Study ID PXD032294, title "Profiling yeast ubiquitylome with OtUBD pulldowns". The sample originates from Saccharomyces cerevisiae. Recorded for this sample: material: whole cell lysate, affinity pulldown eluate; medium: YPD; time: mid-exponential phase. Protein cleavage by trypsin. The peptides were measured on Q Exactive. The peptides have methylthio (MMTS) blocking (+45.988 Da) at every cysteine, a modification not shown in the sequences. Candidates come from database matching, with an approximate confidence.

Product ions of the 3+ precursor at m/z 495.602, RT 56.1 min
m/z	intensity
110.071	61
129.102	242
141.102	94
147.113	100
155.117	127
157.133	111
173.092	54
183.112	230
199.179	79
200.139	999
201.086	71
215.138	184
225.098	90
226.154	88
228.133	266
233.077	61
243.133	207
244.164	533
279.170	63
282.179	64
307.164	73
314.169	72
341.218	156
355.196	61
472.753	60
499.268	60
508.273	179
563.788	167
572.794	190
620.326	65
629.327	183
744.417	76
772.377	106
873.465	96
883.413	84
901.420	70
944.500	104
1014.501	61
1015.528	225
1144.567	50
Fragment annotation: {"129.102": "y1-18", "147.113": "y1", "173.092": "int(EA-28)", "200.139": "a2", "201.086": "int(EA)", "215.138": "int(IE-28)", "226.154": "y2-18", "228.133": "b2", "243.133": "int(IE)", "244.164": "y2", "314.169": "int(IEA)", "341.218": "b3", "355.196": "y3-18", "472.753": "y8(2+)", "499.268": "y9-18(2+)", "508.273": "y9(2+)", "563.788": "y10-18(2+)", "572.794": "y10(2+)", "620.326": "y11-18(2+)", "744.417": "y6", "873.465": "y7", "944.500": "y8", "1015.528": "y9"}
Proposed sequence: NLIEAAEDKKEPK (prob. 99%)
Source protein: eIF-2-alpha kinase activator GCN1 (GCN1, P33892); Position in protein: 1371-1383